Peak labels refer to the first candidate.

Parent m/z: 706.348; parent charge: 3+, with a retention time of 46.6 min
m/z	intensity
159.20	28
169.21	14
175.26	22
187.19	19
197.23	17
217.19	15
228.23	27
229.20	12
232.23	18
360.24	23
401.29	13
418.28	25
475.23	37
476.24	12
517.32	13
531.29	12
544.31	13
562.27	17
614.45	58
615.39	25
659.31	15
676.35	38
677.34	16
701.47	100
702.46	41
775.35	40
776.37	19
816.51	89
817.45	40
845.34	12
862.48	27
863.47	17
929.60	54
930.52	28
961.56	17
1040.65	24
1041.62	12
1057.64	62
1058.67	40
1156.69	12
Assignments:
ion	m/z
y1 +R	175.26
y2 +G	232.23
y3 +W	418.28
y4 +V	517.32
y5 +P	614.45
y6 +S	701.47
y7 +D	816.51
y8 +I	929.60
y9 +Q	1057.64
y10 +V	1156.69
b2 +VS	187.19
b8	862.48
b9 +V	961.56
y3-NH3	401.29
y9-NH3	1040.65
b2-H2O	169.21
b8-NH3	845.34
imm(W)	159.20
y5 isotope	615.39
y6 isotope	702.46
y7 isotope	817.45
b8 isotope	863.47
y8 isotope	930.52
y9-NH3 isotope	1041.62
y9 isotope	1058.67
Peptide: VSPFDDSNVVQIDSPVWGR
Certainty: very high, 99%
Modifications: none
Elemental formula: C94H141N25O31
Share of listed intensity explained: 72%
Cleavages seen: 12 of 18
From protein: Hexamerin 70b (Hex70b, Q6J4Q1)
Residues: 620-638
Observed mass: 2116.022 Da
Residues the ladder does not order: V1-S2, P3-N8

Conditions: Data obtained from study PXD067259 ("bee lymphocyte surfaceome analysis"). Sampled organism(s): Apis mellifera. Sample details: material: hemocytes; extract: cell-surface tryptic shaving peptides. The digest was prepared with trypsin. Spectra were recorded on Orbitrap Exploris 240 using HCD fragmentation. Expect fragment mass errors of up to 0.5 m/z.